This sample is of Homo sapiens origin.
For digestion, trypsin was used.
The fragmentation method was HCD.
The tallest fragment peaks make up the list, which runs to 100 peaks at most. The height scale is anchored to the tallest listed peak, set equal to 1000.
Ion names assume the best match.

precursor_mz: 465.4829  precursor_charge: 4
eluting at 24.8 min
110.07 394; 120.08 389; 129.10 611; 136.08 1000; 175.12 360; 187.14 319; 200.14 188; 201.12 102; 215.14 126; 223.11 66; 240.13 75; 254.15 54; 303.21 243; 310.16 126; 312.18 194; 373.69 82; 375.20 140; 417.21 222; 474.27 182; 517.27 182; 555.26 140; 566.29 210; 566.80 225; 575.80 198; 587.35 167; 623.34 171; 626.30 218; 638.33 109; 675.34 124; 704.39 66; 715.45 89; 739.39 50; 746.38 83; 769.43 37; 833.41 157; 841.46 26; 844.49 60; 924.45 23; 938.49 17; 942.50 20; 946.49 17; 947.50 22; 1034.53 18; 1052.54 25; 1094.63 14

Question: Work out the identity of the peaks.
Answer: 136.08 [imm. Y], 110.07 [imm. H], 120.08 [imm. F], 175.12 [y1+], 474.27 [y4+], 587.35 [y5+], 375.20 [y3+], 715.45 [y6+], 223.11 [a2+], 844.49 [y7+], 1094.63 [y9+]

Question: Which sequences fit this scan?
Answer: YSDFHDLHEKLVAER (99%)

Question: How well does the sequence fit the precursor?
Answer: From the calculated m/z, 465.4825, an error of +0.8 ppm follows.

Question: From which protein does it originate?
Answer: Nischarin (NISCH, Q9Y2I1), residues 50 to 64.

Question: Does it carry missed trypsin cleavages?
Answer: Cleavage did not occur after K10; the total is 1.

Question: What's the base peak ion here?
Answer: At m/z 136.08 the ion is imm. Y, which denotes the immonium ion of tyrosine.